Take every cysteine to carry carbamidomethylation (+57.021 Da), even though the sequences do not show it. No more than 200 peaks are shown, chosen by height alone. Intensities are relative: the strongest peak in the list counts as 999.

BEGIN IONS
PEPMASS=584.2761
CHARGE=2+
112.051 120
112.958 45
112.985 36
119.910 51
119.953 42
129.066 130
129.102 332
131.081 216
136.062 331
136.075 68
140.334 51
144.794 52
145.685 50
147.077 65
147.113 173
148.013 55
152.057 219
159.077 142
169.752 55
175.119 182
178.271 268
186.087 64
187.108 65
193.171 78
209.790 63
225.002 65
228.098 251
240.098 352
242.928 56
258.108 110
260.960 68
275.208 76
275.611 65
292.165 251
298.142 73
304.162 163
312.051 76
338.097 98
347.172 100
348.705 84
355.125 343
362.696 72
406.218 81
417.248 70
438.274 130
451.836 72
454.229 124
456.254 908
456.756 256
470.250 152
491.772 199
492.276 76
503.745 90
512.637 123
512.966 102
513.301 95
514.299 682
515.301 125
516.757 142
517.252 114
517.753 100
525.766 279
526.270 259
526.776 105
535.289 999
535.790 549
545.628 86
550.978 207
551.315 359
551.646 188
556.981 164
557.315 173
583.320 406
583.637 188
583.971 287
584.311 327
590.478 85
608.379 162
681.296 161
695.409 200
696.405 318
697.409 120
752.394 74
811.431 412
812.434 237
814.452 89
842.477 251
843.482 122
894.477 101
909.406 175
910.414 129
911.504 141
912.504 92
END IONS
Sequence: SAS[+79.9663]FSGIYKK
Chance of being right: 0.99
Not ruled out: none
PTMs: phosphorylation on S3 | Chemical formula: C50H79N12O18P | Calculated mass: 1166.5373 Da | Mass error: +0.3 ppm | Precursor neutral mass: 1166.538 Da | Stretches of unproven order: S1-A2, G6-I7
Annotation: y1-H2O (129.102); a2 (131.081); imm. Y (136.075); y1 (147.113); b2 (159.077); b3-H3PO4 (228.098); y2 (275.208); y3 (438.274); y8-H3PO4(2+) (456.254); y8-H3PO4(2+)+i (456.756); y9-H3PO4(2+) (491.772); y9-H3PO4(2+)+i (492.276); precursor-H3PO4(2+) (535.289); precursor-H3PO4(2+)+i (535.790); y5 (608.379); y6 (695.409); y7 (842.477); y7+i (843.482); y8-H3PO4 (911.504); y8-H3PO4+i (912.504)

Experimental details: The study covers Saccharomyces cerevisiae and Homo sapiens. Sample details: extract: phosphopeptides (Fe(III)-IMAC enrichment). The mass spectrometer was Orbitrap Fusion Lumos.